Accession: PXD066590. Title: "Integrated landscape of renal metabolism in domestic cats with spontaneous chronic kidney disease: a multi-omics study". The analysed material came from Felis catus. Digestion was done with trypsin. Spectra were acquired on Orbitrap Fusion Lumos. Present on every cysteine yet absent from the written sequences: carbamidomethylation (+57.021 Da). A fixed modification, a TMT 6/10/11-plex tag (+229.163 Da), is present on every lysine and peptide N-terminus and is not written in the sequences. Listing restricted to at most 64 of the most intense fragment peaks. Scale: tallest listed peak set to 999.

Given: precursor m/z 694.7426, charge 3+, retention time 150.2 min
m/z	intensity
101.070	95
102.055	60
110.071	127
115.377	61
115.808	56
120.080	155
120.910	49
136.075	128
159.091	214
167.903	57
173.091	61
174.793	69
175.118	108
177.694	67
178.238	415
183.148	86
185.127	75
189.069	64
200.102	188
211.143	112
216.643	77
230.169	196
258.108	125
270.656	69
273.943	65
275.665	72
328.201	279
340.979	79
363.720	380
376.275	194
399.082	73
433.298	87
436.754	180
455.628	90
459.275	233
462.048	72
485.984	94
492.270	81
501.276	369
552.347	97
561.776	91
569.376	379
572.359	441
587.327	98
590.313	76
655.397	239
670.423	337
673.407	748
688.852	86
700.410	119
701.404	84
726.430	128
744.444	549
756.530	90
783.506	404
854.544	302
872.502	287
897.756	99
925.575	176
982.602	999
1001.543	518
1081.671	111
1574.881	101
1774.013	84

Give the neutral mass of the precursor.
The value is 2081.206 Da, the product of (m/z − 1.00728) and 3.

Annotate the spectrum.
101.070 -> Imm-Q, 102.055 -> Imm-E, 173.091 -> internal-TA, 175.118 -> y1, 183.148 -> internal-PL-CO, 185.127 -> internal-AL, 200.102 -> internal-AQ, 211.143 -> internal-PL, 230.169 -> whole tag, 258.108 -> internal-QE, 459.275 -> b3, 552.347 -> y5-NH3, 569.376 -> y5, 572.359 -> b4, 655.397 -> b5-H2O, 670.423 -> y6, 673.407 -> b5, 726.430 -> b6-H2O, 744.444 -> b6, 783.506 -> y7, 854.544 -> y8, 872.502 -> b7, 925.575 -> y9, 982.602 -> y10, 1001.543 -> b8, 1081.671 -> y11

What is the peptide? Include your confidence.
AGTLTAQEVGAALTPLLAR (99%)

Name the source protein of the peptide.
Epiplakin 1 (EPPK1, A0ABI7VST6), residues 2481 to 2499.

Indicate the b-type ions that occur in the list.
b3, b4, b5, b6, b7 and b8.

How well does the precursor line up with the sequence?
The mass error is +0.6 ppm, as the calculated m/z is 694.7422.

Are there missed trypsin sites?
No site was missed.